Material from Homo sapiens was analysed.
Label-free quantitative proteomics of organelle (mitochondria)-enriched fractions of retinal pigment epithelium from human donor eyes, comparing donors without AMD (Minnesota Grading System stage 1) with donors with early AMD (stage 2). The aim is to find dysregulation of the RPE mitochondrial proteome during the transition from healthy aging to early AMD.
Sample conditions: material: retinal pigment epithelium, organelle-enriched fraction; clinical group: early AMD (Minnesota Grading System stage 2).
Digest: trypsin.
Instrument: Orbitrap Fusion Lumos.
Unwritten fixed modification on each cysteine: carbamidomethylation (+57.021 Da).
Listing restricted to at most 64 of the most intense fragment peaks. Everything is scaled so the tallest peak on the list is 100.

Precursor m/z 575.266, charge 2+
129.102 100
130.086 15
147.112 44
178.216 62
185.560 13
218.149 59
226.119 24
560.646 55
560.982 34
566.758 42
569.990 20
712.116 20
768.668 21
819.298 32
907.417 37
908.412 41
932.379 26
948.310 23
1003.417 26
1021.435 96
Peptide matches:
- KDDTDDEIAK (0.90)
Modifications: none; Molecular formula: C46H76N12O22; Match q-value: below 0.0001; From protein: Calnexin (CANX, P27824); Taxon: Homo sapiens; Precursor neutral mass: 1148.517 Da
Labelled peaks: y1 at 147.112 | y2 at 218.149 | y9 at 1021.435 | b7 at 819.298 | b8 at 932.379 | b9 at 1003.417 | y1-H2O at 129.102 | y1-NH3 at 130.086 | b2-H2O at 226.119